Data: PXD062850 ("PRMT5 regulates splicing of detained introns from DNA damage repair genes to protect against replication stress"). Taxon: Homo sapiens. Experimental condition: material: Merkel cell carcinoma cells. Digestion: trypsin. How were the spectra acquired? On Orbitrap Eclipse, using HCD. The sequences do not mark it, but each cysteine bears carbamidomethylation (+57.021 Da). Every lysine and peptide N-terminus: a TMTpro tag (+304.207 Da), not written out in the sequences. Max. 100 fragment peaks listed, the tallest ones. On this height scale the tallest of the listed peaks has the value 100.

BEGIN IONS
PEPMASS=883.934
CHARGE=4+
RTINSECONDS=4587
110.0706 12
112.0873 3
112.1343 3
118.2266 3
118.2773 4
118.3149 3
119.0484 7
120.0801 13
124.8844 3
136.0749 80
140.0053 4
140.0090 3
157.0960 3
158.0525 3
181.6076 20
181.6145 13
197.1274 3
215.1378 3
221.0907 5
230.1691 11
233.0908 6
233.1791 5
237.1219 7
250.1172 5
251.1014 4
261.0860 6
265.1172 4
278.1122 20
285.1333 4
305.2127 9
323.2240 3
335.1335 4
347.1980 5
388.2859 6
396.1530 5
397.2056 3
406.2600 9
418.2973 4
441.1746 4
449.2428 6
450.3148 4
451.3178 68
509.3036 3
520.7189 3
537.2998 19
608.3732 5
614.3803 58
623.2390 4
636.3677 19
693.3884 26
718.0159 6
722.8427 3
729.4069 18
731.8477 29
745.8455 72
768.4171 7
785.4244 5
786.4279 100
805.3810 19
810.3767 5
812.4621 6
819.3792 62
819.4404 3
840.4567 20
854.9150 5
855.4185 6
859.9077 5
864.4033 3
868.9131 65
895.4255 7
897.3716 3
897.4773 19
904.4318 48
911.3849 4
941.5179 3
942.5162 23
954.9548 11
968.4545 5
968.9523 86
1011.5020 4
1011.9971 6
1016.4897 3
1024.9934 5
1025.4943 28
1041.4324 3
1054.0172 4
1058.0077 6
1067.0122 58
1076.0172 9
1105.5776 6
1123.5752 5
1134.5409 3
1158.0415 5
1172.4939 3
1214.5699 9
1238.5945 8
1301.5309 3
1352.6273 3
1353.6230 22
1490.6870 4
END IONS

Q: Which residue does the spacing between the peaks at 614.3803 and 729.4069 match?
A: Gap: 115.0266 | Match: aspartate (D) | Residue mass: 115.0269

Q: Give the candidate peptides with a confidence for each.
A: TMVGFGPEDDHFVAELTYNYGVGDYK
Confidence: secure
Competing matches: none in contention

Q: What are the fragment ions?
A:
mz,ion
786.4279,y4
968.9523,b15++
136.0749,Imm-Y
745.8455,b11++
451.3178,y1
868.9131,b13++
819.3792,b12++
614.3803,y2
1067.0122,b17-H2O++
904.4318,b14++
1025.4943,b16++
693.3884,b4
942.5162,y6
1353.6230,b10
278.1122,int YN
840.4567,b5
636.3677,b3
897.4773,b6
537.2998,b2
729.4069,y3
120.0801,Imm-F
110.0706,Imm-H
305.2127,cleaved tag
406.2600,b1
1214.5699,b19++
1076.0172,b17++
1238.5945,b9
768.4171,y4-H2O
237.1219,int TY-CO
895.4255,b14-H2O++
1105.5776,y7
855.4185,y12-NH3++ iso1
812.4621,a5
250.1172,int YN-CO
810.3767,b12-H2O++
859.9077,b13-H2O++
221.0907,int YG
1123.5752,b8
854.9150,y12-NH3++
608.3732,a3
335.1335,int NYG
1490.6870,b11
285.1333,int HF
265.1172,int TY
441.1746,int YNY
197.1274,int LT-H2O
1016.4897,b16-H2O++
509.3036,a2
215.1378,int LT
157.0960,int VG

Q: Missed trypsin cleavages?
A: Zero.

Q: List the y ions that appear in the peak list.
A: y1, y2, y3, y4, y6 and y7.

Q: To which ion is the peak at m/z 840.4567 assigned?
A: What appears at m/z 840.4567 is b5, namely the first 5 residues (TMVGF), charge 1+.